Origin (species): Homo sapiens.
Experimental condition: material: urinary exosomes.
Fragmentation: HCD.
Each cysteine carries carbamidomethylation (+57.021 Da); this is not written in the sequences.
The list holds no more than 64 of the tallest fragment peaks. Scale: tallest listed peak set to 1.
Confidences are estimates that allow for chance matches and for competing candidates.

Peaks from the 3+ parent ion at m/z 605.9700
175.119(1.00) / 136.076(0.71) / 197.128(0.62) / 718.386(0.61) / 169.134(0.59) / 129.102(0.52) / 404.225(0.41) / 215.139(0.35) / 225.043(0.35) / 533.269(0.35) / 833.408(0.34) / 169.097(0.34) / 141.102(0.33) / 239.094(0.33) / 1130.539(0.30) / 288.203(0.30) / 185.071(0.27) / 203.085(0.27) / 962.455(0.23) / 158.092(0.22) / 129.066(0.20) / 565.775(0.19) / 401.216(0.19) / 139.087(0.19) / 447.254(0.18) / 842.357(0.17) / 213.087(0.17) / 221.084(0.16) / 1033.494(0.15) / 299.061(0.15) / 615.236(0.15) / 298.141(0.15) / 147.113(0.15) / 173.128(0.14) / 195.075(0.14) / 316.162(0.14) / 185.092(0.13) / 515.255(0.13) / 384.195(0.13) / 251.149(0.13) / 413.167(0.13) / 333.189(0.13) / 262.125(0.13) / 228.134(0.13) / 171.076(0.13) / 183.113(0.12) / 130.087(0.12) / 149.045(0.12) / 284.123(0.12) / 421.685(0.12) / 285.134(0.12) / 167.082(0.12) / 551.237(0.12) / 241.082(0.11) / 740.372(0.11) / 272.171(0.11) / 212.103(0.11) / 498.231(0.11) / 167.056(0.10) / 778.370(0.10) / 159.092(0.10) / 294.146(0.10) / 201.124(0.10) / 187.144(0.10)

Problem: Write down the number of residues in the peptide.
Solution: Residue count: 17.

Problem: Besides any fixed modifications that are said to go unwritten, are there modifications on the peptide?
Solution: No, there is none to report.

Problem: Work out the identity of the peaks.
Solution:
175.119 → y1 +R
333.189 → y3 +SA
404.225 → y4 +A
533.269 → y5 +E
718.386 → y7 +GK
833.408 → y8 +D
962.455 → y9 +E
1033.494 → y10 +A
1130.539 → y11 +P
565.775 → y11++
228.134 → b2 +IN
158.092 → y1-NH3
316.162 → y3-NH3
515.255 → y5-H2O
284.123 → internal DPA
298.141 → internal PAE
413.167 → internal DPAE

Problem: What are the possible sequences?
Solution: INPVFDPAEDGKEASAR, probability 99%

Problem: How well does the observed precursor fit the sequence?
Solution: Theory gives m/z 605.9672; the error is then +4.6 ppm.

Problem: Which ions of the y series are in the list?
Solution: y1, y3, y4, y5, y7, y8, y9, y10 and y11.